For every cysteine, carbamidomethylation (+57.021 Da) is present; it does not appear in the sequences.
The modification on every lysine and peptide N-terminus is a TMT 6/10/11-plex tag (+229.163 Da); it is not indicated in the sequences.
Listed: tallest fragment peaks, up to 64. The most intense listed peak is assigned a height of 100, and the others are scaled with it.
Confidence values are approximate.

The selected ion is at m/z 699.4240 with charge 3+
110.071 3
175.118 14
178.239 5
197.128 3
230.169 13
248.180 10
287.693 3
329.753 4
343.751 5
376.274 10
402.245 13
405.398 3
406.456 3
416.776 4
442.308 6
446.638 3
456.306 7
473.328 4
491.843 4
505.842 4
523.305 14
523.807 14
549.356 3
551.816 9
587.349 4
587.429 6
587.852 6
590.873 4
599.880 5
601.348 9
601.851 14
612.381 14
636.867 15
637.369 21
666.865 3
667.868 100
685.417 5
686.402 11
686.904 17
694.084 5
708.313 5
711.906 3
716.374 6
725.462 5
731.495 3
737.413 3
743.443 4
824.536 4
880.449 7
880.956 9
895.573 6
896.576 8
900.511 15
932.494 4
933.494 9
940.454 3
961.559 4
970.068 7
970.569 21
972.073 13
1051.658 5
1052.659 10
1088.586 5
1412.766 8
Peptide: KGQSADGVAVIPVLQR (prob. 99%)
PTMs: only the fixed ones; Chemical formula: C87[13C]8H164N24[15N]2O26; Theoretical neutral mass: 2095.2519 Da; Error: -0.8 ppm; Intensity explained: 33%; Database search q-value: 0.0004; Protein match: Nudix hydrolase domain-containing protein (NUDT5, A0ABI7Z1V7); Precursor neutral mass: 2095.250 Da; Residues the ladder does not order: G2-D6, P12-Q15
Fragment assignments: 175.118 y1; 230.169 cleaved tag; 523.305 b6++; 523.807 b6++ iso1; 551.816 b7++; 587.429 b1; 601.348 b8++; 601.851 b8++ iso1; 612.381 y5; 636.867 b9++; 637.369 b9++ iso1; 686.402 b10++; 686.904 b10++ iso1; 725.462 y6; 824.536 y7; 895.573 y8; 1051.658 y10

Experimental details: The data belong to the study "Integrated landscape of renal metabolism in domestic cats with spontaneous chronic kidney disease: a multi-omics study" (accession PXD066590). Source species: Felis catus. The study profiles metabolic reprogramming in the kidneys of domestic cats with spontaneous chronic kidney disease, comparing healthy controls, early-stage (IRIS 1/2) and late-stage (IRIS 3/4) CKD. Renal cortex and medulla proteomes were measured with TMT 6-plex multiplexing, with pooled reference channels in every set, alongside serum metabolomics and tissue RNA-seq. Sample conditions: material: kidney cortex. The proteins underwent trypsin digestion. Acquired on Orbitrap Fusion Lumos.